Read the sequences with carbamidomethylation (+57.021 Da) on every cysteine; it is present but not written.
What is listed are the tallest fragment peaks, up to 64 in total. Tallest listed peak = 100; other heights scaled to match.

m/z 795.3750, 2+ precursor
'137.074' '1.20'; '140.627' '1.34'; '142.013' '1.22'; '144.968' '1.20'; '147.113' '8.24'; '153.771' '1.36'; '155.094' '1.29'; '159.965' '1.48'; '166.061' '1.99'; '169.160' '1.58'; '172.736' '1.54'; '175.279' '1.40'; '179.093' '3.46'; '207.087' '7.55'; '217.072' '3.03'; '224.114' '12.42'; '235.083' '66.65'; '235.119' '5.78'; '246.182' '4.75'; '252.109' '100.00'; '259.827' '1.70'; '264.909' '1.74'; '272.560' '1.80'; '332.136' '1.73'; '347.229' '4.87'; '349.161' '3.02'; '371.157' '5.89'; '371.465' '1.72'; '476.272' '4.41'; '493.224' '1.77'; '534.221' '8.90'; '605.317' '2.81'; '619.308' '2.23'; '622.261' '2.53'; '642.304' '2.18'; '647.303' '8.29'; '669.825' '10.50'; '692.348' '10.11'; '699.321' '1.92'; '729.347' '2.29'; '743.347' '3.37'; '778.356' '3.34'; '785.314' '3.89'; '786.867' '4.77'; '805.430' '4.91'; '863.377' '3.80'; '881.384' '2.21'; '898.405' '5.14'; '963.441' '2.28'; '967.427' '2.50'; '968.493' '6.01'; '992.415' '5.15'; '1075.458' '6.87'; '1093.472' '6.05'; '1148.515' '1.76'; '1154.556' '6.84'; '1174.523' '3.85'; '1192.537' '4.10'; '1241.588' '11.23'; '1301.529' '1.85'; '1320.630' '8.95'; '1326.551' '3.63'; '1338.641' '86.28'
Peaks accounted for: 252.109: b(2); 1338.641: y(12); 235.083: b(2)-NH3; 224.114: a(2); 1241.588: y(11); 669.825: y(12)++; 692.348: y(6); 1320.630: y(12)-H2O; 534.221: int. PSGEY; 647.303: int. PSGEYI; 147.113: y(1); 1154.556: y(10); 968.493: y(8); 371.157: int. PSGE; 235.119: int. HP; 898.405: b(8); 805.430: y(7); 347.229: y(3); 786.867: parent-NH3++; 246.182: y(2); 476.272: y(4); 785.314: b(7); 1326.551: b(12)-H2O; 349.161: b(3); 605.317: y(5); 622.261: b(6); 967.427: b(9)-H2O; 729.347: y(13)-H2O++; 881.384: b(8)-NH3; 332.136: b(3)-NH3
Sequence: NHPSGEYISEETVK
Estimated confidence: firm
Mods: none
Chemical formula: C68H104N18O26
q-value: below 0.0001
Source protein: Peptidase subfamily M16B-like protein (Fjoh_1543, A5FJP3)
Location: 181-194
Taxon: Flavobacterium johnsoniae
Order taken from the database: N1-H2, G5-E6

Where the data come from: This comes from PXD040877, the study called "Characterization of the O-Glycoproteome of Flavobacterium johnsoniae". Source species: Flavobacterium johnsoniae UW101. Experimental condition: strain: UW101; extract: SDS-PAGE gel bands, trypsin digest. Proteins were subjected to digestion with trypsin. For these measurements the instrument was Orbitrap Fusion Lumos.